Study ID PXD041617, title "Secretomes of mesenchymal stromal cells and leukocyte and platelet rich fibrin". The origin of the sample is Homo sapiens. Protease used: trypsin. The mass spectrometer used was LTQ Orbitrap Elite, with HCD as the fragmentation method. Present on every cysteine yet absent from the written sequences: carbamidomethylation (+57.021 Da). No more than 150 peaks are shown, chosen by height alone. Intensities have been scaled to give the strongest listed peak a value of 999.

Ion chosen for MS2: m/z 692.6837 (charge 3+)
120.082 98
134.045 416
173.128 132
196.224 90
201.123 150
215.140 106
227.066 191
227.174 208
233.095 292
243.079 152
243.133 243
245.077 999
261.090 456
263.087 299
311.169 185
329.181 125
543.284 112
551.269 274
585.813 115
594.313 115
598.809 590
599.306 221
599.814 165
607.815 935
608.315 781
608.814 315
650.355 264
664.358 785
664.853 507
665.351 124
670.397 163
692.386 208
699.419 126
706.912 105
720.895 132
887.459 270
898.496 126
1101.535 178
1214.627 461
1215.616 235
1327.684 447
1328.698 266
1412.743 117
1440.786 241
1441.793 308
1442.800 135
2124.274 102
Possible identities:
- ISQLTRMGPTELLIEMED (very strong, 99%)
Error: +0.7 ppm
Species: Homo sapiens
Order not fixed by the main ion series: I1-S2, L4-R6, M7-G8, P9-T10, I14-M16
Peaks accounted for:
134.045	y1 +D
263.087	y2 +E
201.123	b2 +IS
329.181	b3 +Q
699.419	b6 +LTR
887.459	b8 +MG
543.284	b10^2+ +PT
1214.627	b11 +E
607.815	b11^2+
1327.684	b12 +L
664.358	b12^2+
1440.786	b13 +L
720.895	b13^2+
245.077	y2-18
311.169	b3-18
598.809	b11-18^2+
173.128	a2
215.140	internal-LT
227.174	internal-LL
233.095	internal-EM-28
243.079	internal-EM-18
243.133	internal-EL
261.090	internal-EM
599.306	b11-18^2+ M+1
608.315	b11^2+ M+1
608.814	b11^2+ M+2
664.853	b12^2+ M+1
665.351	b12^2+ M+2
1328.698	b12 M+1
1441.793	b13 M+1
1442.800	b13 M+2